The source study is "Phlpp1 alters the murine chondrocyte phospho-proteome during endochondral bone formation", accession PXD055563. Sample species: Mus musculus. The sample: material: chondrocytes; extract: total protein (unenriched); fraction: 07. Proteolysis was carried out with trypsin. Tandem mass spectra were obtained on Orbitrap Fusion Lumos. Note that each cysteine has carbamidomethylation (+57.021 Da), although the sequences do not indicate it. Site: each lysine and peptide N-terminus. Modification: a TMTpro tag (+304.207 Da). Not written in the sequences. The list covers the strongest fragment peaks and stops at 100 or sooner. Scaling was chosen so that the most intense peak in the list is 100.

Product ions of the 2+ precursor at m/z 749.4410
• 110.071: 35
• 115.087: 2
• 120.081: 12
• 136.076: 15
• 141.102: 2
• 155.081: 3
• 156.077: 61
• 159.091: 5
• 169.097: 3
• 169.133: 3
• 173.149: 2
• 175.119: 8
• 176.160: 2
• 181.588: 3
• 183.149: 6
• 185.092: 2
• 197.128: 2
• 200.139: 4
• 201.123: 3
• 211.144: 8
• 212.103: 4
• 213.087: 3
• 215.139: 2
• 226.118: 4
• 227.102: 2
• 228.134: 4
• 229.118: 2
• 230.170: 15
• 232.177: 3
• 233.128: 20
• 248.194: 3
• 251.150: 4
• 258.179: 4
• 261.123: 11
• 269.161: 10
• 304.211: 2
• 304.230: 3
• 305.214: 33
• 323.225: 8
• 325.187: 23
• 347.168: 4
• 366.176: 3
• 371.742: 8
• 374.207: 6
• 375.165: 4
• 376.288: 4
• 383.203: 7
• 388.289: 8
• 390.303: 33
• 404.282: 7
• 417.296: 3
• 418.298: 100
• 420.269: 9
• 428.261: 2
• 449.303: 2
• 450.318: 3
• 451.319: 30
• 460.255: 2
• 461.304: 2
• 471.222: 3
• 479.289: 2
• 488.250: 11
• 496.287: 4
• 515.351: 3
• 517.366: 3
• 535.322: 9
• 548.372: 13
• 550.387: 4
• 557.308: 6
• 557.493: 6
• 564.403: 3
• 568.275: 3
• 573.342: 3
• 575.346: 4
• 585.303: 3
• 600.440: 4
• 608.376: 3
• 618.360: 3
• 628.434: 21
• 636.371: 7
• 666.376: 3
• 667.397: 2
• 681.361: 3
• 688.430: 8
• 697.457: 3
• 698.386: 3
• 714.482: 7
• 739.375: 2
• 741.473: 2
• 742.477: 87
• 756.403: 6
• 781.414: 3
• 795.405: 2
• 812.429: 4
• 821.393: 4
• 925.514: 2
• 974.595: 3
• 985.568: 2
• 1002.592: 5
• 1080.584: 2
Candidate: IPLNPYLNLH - very high, 99%
Formula: C65[13C]7H113N15[15N]2O17
Precursor mass error: -0.1 ppm
Intensity explained: 65%
Bonds covered: 8 of 9
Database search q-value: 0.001
Stretches of unproven order: P5-Y6
Fragment assignments: b1 at 418.298; b4 at 742.477; y1 at 156.077; immonium H at 110.071; tag ion at 305.214; a1 at 390.303; internal-PLN at 325.187; b3 at 628.434; internal-PY-CO at 233.128; immonium Y at 136.076; internal-PY at 261.123; internal-LNPY at 488.250; y2 at 269.161; internal-PL at 211.144; a4 at 714.482; y3 at 383.203; internal-PYL at 374.207; internal-PL-CO at 183.149; y6 at 756.403; b6 at 1002.592; a3 at 600.440; internal-NP at 212.103; internal-NPY at 375.165; internal-LN-CO at 200.139; internal-LN at 228.134; y2-H2O at 251.150; y4 at 496.287; internal-PLNPY at 585.303; b2 at 515.351; a6 at 974.595; y3-NH3 at 366.176; internal-PLNPYL at 698.386; y6-NH3 at 739.375; b6-NH3 at 985.568; y9 at 1080.584